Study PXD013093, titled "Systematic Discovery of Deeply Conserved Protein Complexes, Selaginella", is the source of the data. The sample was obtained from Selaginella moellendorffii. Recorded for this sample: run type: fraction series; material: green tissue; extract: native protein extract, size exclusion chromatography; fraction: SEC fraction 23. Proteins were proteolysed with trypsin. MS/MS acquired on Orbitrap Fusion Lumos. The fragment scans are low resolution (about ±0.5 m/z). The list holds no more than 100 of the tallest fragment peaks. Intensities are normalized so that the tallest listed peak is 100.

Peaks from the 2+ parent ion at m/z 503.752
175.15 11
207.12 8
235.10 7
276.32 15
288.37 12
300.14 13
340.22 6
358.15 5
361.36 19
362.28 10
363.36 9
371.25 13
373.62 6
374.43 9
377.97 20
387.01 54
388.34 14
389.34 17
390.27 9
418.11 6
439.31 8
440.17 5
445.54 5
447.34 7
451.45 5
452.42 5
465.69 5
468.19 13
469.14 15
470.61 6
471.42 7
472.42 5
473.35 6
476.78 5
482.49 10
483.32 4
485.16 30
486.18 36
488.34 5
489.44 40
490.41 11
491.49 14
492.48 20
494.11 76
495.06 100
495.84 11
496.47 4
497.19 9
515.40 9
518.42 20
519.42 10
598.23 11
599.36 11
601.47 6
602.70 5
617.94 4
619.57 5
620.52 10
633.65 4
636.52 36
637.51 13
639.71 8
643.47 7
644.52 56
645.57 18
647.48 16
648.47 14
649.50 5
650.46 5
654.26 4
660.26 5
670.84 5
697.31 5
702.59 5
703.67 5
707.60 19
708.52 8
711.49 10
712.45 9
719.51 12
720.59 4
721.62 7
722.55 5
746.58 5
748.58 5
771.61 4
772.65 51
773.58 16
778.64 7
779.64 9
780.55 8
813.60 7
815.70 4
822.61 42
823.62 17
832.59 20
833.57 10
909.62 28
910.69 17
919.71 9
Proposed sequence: PSDAFTGGVR (high, 99%)
Modifications: none; Monoisotopic mass: 1005.4880 Da; Bonds covered: 7 of 9; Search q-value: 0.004; Neutral mass: 1005.489 Da
Fragment ions:
y1	175.15
b4	371.25
y4	388.34
y5-H2O	471.42
y5	489.44
y5 isotope	490.41
precursor-H2O(2+)	495.06
b5	518.42
b6-H2O	601.47
y6	636.52
y6 isotope	637.51
y7	707.60
y7 isotope	708.52
y8	822.61
y8 isotope	823.62
b9	832.59
b9 isotope	833.57
y9	909.62
y9 isotope	910.69